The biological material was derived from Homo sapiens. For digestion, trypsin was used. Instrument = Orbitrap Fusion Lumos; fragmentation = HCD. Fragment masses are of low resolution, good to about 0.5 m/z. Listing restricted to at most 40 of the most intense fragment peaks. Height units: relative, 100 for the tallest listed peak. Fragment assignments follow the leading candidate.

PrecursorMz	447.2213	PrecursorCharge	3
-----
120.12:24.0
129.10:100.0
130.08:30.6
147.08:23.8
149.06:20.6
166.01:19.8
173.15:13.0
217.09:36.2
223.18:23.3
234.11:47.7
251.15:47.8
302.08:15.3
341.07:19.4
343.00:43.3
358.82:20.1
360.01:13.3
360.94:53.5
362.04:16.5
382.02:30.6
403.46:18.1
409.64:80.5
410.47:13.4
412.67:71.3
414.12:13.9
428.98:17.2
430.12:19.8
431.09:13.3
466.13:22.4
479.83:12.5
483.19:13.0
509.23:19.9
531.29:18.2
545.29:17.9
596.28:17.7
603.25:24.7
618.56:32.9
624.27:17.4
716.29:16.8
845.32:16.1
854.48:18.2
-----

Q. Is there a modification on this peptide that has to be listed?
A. No, nothing to report.

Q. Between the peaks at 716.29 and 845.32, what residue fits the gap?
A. Gap of 129.03 observed, consistent with residue mass 129.04 for glutamate (E).

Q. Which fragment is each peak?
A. y1-H2O (129.10) | y1 (147.08) | y2-NH3 (217.09) | a2 (223.18) | y2 (234.11) | b2 (251.15) | y5++ (302.08) | y6++ (358.82) | b3 (382.02) | y10+++ (409.64) | y7-H2O++ (414.12) | y4 (466.13) | y8++ (479.83) | y9++ (545.29) | y5 (603.25) | b5 (624.27) | y6 (716.29) | y7 (845.32)

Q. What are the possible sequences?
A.
* LHMLELHCESK (confidence 99%)

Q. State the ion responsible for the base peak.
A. m/z 129.10 represents y1-H2O, namely the last residue (K), charge 1+ after loss of water.